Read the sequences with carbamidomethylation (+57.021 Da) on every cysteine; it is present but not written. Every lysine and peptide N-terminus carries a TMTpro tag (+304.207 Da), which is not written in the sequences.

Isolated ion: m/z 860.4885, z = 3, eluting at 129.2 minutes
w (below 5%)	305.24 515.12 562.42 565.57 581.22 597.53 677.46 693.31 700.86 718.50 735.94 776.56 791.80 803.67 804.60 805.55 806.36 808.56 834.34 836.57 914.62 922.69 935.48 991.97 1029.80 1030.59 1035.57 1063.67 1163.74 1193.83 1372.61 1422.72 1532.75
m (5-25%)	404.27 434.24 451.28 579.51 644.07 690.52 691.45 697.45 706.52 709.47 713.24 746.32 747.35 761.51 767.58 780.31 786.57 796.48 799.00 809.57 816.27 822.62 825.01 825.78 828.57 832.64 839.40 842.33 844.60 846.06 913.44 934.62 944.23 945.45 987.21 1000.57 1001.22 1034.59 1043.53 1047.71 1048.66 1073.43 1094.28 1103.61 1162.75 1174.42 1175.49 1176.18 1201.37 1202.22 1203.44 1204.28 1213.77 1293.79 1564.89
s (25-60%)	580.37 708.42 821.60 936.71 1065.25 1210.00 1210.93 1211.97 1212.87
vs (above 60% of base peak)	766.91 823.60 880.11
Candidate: EYKQEMDLLLQEK [0.99]
Theoretical neutral mass: 2578.4498 Da
Precursor mass error: -2.4 ppm
Matched intensity: 48%
Backbone bonds with an ion: 10 of 12
Precursor neutral mass: 2578.444 Da
Residues whose order the peaks leave open: Y2-Q4
Peak assignments:
| m/z | ion |
|---|---|
| 766.91 | b7++ |
| 823.60 | b8++ |
| 880.11 | b9++ |
| 936.71 | b10++ |
| 821.60 | y4 |
| 708.42 | y3 |
| 580.37 | y2 |
| 1065.25 | b12++ |
| 451.28 | y1 |
| 1047.71 | y6 |
| 1000.57 | b11++ |
| 644.07 | b5++ |
| 934.62 | y5 |
| 691.45 | y3-NH3 |
| 822.62 | y4 iso1 |
| 690.52 | y3-H2O |
| 1162.75 | y7 |
| 1073.43 | y12++ |
| 1048.66 | y6 iso1 |
| 1293.79 | y8 |
| 434.24 | b1 |
| 562.42 | y2-H2O |
| 935.48 | y5 iso1 |
| 1422.72 | y9 |
| 581.22 | y2 iso1 |
| 1163.74 | y7 iso1 |

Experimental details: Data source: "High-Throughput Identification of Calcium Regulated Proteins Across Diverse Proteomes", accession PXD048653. The sample is from Homo sapiens. HEK293T lysate mixed with EGTA, CaCl2, MgCl2 or both, heated 42-62 °C, soluble fraction collected; reduced, alkylated, SP3 cleanup, LysC/trypsin digestion, TMTpro labelling, fractionation; Orbitrap Eclipse LC-MS/MS. Sample details: strain: HEK293T; material: cell lysate, soluble fraction after heating; treatment: thermal gradient 42-62 °C (PISA); fraction: 3. The digest was prepared with trypsin. How were the spectra acquired? On Orbitrap Eclipse, using CID. Fragment tolerance: 0.5 m/z.